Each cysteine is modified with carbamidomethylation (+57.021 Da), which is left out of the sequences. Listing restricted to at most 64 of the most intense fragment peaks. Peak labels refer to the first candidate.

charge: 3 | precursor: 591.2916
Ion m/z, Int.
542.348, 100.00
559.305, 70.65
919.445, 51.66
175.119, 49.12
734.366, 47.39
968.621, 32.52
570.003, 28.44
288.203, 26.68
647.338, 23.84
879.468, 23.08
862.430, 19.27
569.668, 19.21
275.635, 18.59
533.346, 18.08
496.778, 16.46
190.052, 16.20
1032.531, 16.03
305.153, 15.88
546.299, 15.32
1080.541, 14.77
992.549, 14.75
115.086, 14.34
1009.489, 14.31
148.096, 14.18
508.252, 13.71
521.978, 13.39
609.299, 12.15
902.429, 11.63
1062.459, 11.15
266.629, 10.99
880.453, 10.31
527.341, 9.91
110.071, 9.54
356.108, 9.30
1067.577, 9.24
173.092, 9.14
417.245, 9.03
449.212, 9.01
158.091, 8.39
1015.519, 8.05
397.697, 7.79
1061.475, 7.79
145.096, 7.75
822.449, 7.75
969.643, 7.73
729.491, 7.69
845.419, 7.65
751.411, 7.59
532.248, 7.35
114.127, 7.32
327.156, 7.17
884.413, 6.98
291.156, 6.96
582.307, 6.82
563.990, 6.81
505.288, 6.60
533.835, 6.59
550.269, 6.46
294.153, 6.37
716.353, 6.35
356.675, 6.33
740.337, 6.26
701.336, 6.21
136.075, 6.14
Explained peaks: 175.119 y1, 288.203 y2, 417.245 y3, 647.338 y5, 734.366 y6, 862.430 y7, 919.445 y8, 1032.531 y9, 701.336 y12^2+, 508.252 b4, 609.299 b5, 305.153 b5^2+, 740.337 b6, 158.091 y1-17, 716.353 y6-18, 902.429 y8-17, 115.086 a1, 110.071 imm(H)
Top candidate: (+28.03)-NEVHTMLGQSTEEIR
Confidence: 0.90
Other possibilities: nothing close
Calculated monoisotopic mass: 1770.8570 Da
Intensity explained: 34%
Bond coverage: 11 of 14
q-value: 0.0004
Organism: Mus musculus
Precursor neutral mass: 1770.853 Da

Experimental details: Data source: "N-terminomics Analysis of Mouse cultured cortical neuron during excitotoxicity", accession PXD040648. Origin (species): Mus musculus. Conditions of this sample: strain: C57BL/6; material: primary cortical neurons (embryonic, 7 days in vitro); medium: neurobasal medium with B27; extract: N-terminal peptide enrichment (TAILS); fraction: fraction 1. Digest: trypsin. Which instrument and fragmentation? LTQ Orbitrap and HCD.